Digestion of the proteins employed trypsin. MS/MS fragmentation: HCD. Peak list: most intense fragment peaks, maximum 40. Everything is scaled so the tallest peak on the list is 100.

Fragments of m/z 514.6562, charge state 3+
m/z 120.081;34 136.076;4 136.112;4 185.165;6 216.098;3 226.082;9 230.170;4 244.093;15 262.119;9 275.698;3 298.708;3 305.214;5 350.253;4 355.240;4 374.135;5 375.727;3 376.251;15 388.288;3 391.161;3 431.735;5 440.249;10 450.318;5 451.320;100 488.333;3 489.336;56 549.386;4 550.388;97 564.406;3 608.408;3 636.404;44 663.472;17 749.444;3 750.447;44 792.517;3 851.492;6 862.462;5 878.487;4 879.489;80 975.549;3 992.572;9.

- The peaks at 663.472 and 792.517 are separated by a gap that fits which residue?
  Gap 129.045: glutamate (E), residue mass 129.043.

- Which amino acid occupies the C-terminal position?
  K, lysine.

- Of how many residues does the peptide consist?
  It contains 8 residues.

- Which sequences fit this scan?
  1. [TMTpro]-ALFNELVK[TMTpro] (prob. 99%)

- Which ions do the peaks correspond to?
  451.320 → y(1)+
550.388 → y(2)+
879.489 → b(5)+
489.336 → b(2)+
636.404 → b(3)+
750.447 → b(4)+
120.081 → immonium F
663.472 → y(3)+
244.093 → NE internal
376.251 → b(1)+
992.572 → b(6)+
226.082 → NE-H2O internal
262.119 → FN internal
851.492 → a(5)+
305.214 → tag ion
862.462 → b(5)-NH3+
608.408 → a(3)+
216.098 → NE-CO internal
975.549 → b(6)-NH3+
391.161 → FNE internal
275.698 → y(2)++
792.517 → y(4)+

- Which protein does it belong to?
  Syntaxin-binding protein 1 (Stxbp1, O08599), residues 113 to 120.

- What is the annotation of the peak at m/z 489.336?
  The annotation at m/z 489.336 is b(2)+, which stands for the first 2 residues (AL), charge 1+.

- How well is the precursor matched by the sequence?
  By calculation the m/z is 514.6564, which means an error of -0.4 ppm.